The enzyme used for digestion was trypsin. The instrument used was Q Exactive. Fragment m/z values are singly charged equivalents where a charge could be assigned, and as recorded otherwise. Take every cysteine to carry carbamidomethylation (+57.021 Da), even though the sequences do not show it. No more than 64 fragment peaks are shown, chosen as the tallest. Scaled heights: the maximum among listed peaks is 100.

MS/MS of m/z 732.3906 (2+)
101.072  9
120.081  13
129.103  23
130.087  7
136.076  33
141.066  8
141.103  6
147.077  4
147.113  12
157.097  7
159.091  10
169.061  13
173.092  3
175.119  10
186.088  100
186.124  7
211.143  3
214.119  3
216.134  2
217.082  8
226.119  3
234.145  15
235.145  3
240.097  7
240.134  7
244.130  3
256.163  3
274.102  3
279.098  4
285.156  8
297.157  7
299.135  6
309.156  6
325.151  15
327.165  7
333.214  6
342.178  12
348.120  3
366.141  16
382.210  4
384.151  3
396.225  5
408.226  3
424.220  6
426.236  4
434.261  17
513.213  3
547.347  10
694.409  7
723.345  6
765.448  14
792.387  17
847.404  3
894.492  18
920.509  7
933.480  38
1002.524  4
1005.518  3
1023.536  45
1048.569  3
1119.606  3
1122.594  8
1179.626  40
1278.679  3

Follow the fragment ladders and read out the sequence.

Precursor record: m/z 732.3906 | charge 2+ | neutral mass 1462.767 Da.

Take water plus a proton (19.018) as the start and read the y series from the C-terminus:
y1 147.113: +128.095 = K
y2 234.145: +87.032 = S
y3 333.214: +99.069 = V
y4 434.261: +101.047 = T
y5 547.347: +113.086 = L/I
y6 694.409: +147.062 = F
y7 765.448: +71.039 = A
y8 894.492: +129.044 = E
y9 1023.536: +129.044 = E
y 1179.626: +156.090 = a gap that could be R, or G + V
The gap from the last y ion to the whole peptide (MH+) is 284.15, which corresponds to a gap that could be Q + R

From a start of one proton (1.007), the b ions read from the N-terminal end:
b2 186.088: +185.081 = a gap that could be A + N, or G + Q
b3 285.156: +99.068 = V
b4 342.178: +57.022 = G

Between the cleavages of b 342.178 and y 1023.536, by the precursor mass: 99.07 = V

These singly charged ions give only part of the sequence: <gap 185.081>VGVEEAFLTVSK. L stands for leucine or isoleucine, which have the same mass.

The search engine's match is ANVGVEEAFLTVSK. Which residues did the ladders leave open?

The gap of 185.081 is AN, calculated 185.080.
Total: 1462.767 Da calculated, 1462.767 Da from the precursor.

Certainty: 99%
Ion assignments: F immonium (120.081), y1-H2O (129.103), y1-NH3 (130.087), y1 (147.113), VG internal (157.097), b2-NH3 (169.061), b2 (186.088), NV-CO internal (186.124), NV internal (214.119), y2-H2O (216.134), y2 (234.145), b3 (285.156), b4-NH3 (325.151), y3 (333.214), b4 (342.178), b5-NH3 (424.220), y4 (434.261), y5 (547.347), y6 (694.409), y7 (765.448), y8 (894.492), y9-H2O (1005.518), y9 (1023.536), y11 (1179.626)